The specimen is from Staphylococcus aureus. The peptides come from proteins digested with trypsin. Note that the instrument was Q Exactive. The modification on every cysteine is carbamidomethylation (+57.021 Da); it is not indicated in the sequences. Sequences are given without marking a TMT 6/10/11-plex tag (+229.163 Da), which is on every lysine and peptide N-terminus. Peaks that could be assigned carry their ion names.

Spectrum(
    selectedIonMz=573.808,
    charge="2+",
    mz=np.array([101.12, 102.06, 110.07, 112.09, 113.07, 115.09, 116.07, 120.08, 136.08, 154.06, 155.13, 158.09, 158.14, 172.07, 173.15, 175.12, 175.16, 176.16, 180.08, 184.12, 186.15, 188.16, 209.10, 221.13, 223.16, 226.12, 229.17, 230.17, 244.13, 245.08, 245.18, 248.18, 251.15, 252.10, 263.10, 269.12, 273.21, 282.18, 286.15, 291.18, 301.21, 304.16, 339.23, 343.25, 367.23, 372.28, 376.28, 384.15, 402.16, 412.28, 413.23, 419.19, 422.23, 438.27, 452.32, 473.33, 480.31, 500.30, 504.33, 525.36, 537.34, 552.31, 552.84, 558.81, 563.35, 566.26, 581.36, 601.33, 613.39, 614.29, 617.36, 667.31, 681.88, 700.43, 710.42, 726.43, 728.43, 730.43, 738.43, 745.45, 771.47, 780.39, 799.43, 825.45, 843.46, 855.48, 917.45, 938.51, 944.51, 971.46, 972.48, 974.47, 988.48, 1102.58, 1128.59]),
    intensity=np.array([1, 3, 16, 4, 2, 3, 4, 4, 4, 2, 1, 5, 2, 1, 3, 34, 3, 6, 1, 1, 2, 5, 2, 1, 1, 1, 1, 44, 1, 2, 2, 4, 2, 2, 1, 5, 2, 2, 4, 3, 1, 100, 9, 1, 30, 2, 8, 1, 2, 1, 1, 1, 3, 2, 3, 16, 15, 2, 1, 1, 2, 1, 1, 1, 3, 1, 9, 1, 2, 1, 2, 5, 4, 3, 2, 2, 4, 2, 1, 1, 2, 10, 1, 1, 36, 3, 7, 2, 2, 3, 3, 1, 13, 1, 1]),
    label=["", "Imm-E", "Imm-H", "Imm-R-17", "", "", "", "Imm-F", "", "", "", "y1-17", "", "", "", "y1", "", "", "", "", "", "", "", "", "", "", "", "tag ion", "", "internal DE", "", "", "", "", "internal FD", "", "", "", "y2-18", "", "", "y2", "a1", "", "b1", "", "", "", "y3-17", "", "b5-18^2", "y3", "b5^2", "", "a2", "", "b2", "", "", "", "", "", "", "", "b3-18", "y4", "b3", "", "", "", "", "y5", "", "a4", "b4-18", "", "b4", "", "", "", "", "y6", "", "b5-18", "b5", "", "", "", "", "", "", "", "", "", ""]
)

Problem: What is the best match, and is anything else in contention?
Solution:
1) HLTFDER (firm, 99%)

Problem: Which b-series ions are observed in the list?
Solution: b1, b2, b3, b4 and b5.

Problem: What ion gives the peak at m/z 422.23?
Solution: At m/z 422.23: b5^2, corresponding to the first 5 residues (HLTFD), charge 2+.